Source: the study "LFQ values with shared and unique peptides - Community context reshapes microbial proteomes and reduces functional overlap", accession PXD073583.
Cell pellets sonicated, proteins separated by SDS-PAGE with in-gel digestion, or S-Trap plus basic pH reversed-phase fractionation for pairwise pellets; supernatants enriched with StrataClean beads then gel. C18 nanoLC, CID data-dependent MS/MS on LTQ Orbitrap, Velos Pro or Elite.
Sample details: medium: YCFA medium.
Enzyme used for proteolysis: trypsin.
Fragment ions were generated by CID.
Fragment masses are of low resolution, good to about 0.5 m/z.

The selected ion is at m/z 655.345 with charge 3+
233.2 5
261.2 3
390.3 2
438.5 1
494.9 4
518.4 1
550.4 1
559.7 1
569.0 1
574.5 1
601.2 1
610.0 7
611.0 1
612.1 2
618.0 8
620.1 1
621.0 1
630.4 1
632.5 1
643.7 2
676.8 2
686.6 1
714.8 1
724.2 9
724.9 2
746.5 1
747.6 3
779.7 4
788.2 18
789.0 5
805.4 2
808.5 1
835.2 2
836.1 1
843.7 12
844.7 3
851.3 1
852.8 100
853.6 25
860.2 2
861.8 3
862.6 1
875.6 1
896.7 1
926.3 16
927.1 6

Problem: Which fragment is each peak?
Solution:
y7 747.6
y9^2 494.9
y13^2 724.2
y14^2 788.2
y15^2 852.8
y16^2 926.3
y16^3 618.0
b2 261.2
y15-18^2 843.7
a2 233.2

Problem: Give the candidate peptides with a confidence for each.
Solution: LFEQEVTEIKDGTVEVK 99%